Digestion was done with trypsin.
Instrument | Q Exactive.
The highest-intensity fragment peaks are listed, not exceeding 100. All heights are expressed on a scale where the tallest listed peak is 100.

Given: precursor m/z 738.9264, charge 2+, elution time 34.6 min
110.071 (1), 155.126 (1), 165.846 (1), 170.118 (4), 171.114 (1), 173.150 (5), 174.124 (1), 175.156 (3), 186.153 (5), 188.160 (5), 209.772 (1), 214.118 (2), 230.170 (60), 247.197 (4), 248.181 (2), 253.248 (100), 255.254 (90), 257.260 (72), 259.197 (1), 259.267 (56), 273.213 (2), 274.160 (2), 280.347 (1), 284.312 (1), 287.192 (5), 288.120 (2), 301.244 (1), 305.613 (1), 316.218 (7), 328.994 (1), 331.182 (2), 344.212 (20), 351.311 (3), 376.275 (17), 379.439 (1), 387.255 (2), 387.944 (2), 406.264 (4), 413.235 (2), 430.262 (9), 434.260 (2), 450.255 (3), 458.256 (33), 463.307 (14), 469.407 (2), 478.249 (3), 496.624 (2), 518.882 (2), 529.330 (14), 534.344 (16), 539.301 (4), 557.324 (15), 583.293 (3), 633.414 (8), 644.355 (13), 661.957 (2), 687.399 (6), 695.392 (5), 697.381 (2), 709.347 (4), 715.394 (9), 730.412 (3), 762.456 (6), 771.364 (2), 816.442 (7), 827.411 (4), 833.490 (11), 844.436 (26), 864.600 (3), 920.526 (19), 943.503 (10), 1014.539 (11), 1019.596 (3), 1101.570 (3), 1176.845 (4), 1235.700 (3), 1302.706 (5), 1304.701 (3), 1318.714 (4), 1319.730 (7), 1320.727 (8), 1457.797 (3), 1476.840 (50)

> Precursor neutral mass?
That works out to 1475.838 Da: (m/z − 1.00728) × 2.

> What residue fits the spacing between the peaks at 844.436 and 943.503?
The peaks are 99.067 apart, matching valine (V) with residue mass 99.068.

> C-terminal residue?
K = lysine.

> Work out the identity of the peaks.
230.170 -> tag ion, 1476.840 -> p, 458.256 -> b2, 844.436 -> b6, 344.212 -> b1, 920.526 -> y7, 376.275 -> y1, 534.344 -> y3, 557.324 -> b3, 529.330 -> a3, 463.307 -> y2, 644.355 -> b4, 833.490 -> y6, 1014.539 -> b8, 943.503 -> b7, 430.262 -> a2, 715.394 -> b5, 633.414 -> y4, 816.442 -> a6, 316.218 -> a1, 762.456 -> y5, 687.399 -> a5, 827.411 -> b6-NH3, 1019.596 -> y8, 730.412 -> p-NH3 2+, 1101.570 -> b9, 697.381 -> b5-H2O, 288.120 -> internal SAE

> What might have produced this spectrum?
#1 (tmt)-NNVSAEVASK(tmt)	secure, 99%

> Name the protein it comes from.
Triosephosphate isomerase, chloroplastic (KIW84_031555, A0A9D5B0R7, Pisum sativum), residues 250 to 259.

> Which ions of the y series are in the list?
y1, y2, y3, y4, y5, y6, y7 and y8.